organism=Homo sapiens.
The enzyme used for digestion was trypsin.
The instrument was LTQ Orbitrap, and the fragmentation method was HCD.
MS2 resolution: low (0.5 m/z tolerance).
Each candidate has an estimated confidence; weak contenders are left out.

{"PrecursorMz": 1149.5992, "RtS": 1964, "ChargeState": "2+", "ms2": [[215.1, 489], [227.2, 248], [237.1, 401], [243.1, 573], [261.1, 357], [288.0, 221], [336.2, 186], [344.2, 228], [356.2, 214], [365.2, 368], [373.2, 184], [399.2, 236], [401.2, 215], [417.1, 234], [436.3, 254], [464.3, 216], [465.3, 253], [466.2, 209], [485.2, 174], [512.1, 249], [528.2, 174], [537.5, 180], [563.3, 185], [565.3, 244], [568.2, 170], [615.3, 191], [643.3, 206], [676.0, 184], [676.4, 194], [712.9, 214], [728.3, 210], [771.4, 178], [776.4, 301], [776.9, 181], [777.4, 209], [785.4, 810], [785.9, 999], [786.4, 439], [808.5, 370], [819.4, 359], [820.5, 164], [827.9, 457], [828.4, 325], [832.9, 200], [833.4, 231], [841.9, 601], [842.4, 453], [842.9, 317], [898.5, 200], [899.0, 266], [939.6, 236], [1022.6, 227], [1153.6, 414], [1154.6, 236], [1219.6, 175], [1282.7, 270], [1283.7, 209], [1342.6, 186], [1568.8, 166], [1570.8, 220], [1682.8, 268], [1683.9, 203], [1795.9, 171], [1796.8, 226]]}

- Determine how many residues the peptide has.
  Peptide length = 20 residues.

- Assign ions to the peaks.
  261.1 y2; 365.2 b3; 464.3 b4; 565.3 b5; 808.5 b7; 939.6 b8; 1153.6 b10; 1282.7 b11; 785.9 b14²⁺; 1682.8 b15; 841.9 b15²⁺; 1795.9 b16; 898.5 b16²⁺; 373.2 y3-NH3; 485.2 y4-H2O; 676.4 b6-NH3; 1022.6 b9-H2O; 436.3 a4; 1154.6 b10 13C; 1283.7 b11 13C; 1683.9 b15 13C; 1796.8 b16 13C

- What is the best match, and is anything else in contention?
  KVHVTKDMTLEGDDLILEIE
Confidence in the match: 99%
Close rivals: none close

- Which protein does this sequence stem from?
  Pyruvate carboxylase, mitochondrial (PC, P11498), residues 1159 to 1178.

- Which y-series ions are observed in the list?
  y2.

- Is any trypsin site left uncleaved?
  2 left uncut: after K1 and K6.

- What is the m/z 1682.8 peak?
  m/z 1682.8 is b15: the first 15 residues (KVHVTKDMTLEGDDL), charge 1+.